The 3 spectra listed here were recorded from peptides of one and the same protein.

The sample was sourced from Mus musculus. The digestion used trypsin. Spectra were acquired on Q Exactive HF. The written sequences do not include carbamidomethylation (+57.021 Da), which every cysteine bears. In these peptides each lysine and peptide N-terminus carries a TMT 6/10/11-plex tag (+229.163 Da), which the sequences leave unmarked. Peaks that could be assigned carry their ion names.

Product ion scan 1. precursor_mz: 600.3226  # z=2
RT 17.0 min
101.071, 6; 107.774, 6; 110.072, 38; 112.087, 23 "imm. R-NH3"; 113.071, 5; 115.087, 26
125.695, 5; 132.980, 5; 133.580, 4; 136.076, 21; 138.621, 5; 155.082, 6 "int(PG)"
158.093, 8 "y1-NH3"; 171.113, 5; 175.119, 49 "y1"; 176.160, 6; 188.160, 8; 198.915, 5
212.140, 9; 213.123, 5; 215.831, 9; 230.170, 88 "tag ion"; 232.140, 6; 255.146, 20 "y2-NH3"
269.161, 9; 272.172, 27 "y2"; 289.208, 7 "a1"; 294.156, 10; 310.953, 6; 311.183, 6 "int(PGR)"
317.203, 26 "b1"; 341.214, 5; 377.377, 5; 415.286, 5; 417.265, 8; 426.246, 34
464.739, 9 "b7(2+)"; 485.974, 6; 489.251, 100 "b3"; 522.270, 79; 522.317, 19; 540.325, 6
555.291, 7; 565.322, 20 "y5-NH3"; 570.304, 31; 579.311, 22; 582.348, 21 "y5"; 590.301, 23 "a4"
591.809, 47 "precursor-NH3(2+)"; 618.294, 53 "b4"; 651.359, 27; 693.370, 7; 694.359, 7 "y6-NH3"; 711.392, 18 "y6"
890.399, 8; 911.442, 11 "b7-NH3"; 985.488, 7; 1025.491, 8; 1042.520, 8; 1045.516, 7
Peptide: SGDEPGRPR
Match probability: 0.95

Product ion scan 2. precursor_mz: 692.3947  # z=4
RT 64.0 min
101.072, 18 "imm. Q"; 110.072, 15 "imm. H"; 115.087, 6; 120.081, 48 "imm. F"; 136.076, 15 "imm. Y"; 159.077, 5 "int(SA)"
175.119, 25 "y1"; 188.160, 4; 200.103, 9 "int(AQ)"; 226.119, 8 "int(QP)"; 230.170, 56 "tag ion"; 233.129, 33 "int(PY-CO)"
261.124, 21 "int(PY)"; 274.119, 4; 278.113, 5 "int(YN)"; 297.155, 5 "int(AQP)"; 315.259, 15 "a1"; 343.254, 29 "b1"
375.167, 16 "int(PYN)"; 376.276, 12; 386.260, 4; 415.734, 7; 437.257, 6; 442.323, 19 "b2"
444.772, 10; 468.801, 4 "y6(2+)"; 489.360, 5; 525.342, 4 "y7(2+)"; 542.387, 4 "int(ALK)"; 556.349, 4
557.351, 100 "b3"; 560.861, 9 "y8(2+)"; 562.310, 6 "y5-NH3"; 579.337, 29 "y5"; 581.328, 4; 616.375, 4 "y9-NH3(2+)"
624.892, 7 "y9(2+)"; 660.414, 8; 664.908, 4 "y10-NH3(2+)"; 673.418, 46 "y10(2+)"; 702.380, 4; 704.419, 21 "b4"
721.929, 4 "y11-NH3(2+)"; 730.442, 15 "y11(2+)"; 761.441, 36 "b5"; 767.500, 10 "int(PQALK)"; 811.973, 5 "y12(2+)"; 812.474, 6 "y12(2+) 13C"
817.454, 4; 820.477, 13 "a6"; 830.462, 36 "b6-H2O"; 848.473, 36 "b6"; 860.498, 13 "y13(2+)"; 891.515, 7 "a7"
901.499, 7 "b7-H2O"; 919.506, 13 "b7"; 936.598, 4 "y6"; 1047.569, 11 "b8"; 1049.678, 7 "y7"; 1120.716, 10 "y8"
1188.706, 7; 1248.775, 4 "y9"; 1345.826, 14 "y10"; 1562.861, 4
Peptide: IVDFGSAQPYNPQALKPLGHR
Match probability: 0.99

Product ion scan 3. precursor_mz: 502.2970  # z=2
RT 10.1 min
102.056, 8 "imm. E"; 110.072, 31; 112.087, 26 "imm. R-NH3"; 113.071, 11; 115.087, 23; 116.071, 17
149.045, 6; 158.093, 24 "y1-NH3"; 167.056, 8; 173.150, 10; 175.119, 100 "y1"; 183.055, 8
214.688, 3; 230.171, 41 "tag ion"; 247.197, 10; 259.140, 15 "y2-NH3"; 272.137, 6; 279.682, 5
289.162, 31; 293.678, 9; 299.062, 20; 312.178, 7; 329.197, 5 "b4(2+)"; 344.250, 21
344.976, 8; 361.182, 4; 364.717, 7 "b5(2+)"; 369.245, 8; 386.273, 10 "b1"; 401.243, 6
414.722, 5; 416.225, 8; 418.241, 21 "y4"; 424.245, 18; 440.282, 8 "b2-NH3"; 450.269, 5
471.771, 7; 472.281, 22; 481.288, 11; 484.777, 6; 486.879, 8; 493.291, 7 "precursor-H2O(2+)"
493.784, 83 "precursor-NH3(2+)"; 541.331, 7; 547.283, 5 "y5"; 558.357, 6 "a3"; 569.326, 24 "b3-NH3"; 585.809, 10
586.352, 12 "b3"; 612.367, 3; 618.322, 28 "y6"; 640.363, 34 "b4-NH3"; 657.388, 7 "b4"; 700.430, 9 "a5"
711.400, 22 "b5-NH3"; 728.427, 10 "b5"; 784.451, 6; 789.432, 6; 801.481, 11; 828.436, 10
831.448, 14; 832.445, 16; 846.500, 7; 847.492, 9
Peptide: RAEAATR
Match probability: 0.99

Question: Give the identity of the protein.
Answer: Striated muscle-specific serine/threonine-protein kinase (Speg, Q62407).